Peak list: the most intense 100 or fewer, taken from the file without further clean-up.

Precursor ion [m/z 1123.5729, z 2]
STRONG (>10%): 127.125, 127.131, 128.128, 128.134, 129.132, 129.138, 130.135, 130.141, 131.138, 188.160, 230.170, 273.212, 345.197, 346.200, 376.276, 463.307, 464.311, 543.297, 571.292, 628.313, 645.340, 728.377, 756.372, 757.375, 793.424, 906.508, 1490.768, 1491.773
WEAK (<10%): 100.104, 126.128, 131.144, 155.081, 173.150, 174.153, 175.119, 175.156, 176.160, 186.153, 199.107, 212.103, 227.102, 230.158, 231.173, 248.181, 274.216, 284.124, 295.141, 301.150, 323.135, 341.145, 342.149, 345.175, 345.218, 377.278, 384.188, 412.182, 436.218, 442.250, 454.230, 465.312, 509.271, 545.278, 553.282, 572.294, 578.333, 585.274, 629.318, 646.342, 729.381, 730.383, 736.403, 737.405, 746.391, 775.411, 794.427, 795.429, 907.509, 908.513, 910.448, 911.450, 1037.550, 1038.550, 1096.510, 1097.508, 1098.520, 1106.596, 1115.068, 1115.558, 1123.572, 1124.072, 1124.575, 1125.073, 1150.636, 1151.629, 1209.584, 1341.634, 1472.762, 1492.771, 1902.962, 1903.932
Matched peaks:
126.128  reporter ion
127.125  reporter ion
127.131  reporter ion
128.128  reporter ion
128.134  reporter ion
129.132  reporter ion
129.138  reporter ion
130.135  reporter ion
130.141  reporter ion
131.138  reporter ion
131.144  reporter ion
155.081  internal PG
199.107  internal PE-CO
212.103  internal PGG
227.102  internal PE
230.170  whole tag
231.173  whole tag isotope
284.124  internal PEG
341.145  internal PGGE
342.149  internal PGGE isotope
345.197  b1+
346.200  b1+ isotope
376.276  y1+
377.278  y1+ isotope
412.182  internal PEGQ
442.250  b2+
454.230  internal PGGEL
463.307  y2+
464.311  y2+ isotope
465.312  y2+ 2nd isotope
543.297  a3+
553.282  b3-H2O+
571.292  b3+
572.294  b3+ isotope
578.333  y3+
585.274  internal PGGELM
628.313  b4+
629.318  b4+ isotope
728.377  a5+
729.381  a5+ isotope
730.383  a5+ 2nd isotope
736.403  y5+
737.405  y5+ isotope
756.372  b5+
757.375  b5+ isotope
775.411  y6-H2O+
793.424  y6+
794.427  y6+ isotope
795.429  y6+ 2nd isotope
906.508  y7+
907.509  y7+ isotope
908.513  y7+ 2nd isotope
910.448  b7+
911.450  b7+ isotope
1037.550  y8+
1038.550  y8+ isotope
1096.510  b9+
1097.508  b9+ isotope
1098.520  b9+ 2nd isotope
1115.068  precursor-NH3++
1123.572  precursor++
1124.072  precursor++ isotope
1124.575  precursor++ 2nd isotope
1125.073  precursor++ 3rd isotope
1150.636  y9+
1151.629  y9+ isotope
1209.584  b10+
1472.762  y13-H2O+
1490.768  y13+
1491.773  y13+ isotope
1492.771  y13+ 2nd isotope
Candidate: [TMT6plex]-DPEGQPGGELMLGGTDSK[TMT6plex]
Match confidence: 99%
Other possibilities: none
Modifications: a TMT 6/10/11-plex tag on the N-terminus and a TMT 6/10/11-plex tag on K18
Calculated monoisotopic mass: 2245.1302 Da
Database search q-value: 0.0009
Precursor neutral mass: 2245.131 Da
Order not shown by the fragments: P6-G7, G8-E9, G14-T15

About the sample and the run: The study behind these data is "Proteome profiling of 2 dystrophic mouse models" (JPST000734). Species: Mus musculus. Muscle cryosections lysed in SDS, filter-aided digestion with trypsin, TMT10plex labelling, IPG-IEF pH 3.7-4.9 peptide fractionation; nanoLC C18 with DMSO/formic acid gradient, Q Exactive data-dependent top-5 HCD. Experimental condition: strain: C57BL/6 background; material: tibialis anterior muscle; health: mixed: healthy and Duchenne muscular dystrophy models; time: 16 weeks of age; multiplexed genotypes: wild type, mdx, mdx52 (3 mice each); fraction: IEF fraction 07. The sample was digested using trypsin. Instrument: Q Exactive, HCD.